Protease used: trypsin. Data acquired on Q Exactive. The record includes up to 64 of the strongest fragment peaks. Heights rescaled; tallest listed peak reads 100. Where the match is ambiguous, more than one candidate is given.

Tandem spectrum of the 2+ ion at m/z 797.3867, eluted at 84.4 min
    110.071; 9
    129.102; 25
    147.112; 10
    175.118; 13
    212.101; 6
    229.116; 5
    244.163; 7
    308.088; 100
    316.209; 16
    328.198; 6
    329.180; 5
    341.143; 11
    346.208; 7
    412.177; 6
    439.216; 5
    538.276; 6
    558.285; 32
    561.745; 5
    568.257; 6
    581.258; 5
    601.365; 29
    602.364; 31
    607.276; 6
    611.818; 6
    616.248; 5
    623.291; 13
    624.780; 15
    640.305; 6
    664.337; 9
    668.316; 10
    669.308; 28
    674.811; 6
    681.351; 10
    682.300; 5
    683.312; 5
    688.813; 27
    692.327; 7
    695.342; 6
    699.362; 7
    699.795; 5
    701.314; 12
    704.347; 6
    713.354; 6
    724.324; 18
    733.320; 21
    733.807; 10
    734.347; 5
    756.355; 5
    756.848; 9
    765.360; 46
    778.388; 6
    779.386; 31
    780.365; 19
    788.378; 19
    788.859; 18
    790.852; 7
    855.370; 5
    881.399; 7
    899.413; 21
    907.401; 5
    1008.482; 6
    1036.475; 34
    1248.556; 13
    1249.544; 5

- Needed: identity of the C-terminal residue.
  That is lysine (K).

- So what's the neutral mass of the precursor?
  The neutral mass is 1592.759 Da, from (m/z − 1.00728) × 2.

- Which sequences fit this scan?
  * GEADRLAGEHPDQAK, probability 99%

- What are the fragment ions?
  110.07 [immonium H]; 129.10 [y1-H2O]; 147.11 [y1]; 328.20 [y3-H2O]; 329.18 [y3-NH3]; 341.14 [PDQ internal]; 346.21 [y3]; 558.29 [y5]; 624.78 [b12++]; 688.81 [b13++]; 695.34 [y6]; 704.35 [y13++]; 713.35 [b7]; 724.32 [b14++]; 788.38 [prec-H2O++]; 788.86 [prec-NH3++]; 881.40 [y8]; 899.41 [b9]; 1008.48 [a10]; 1036.48 [b10]; 1248.56 [b12]

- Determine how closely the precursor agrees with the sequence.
  The calculated value is m/z 797.3844, and the resulting error is +2.9 ppm.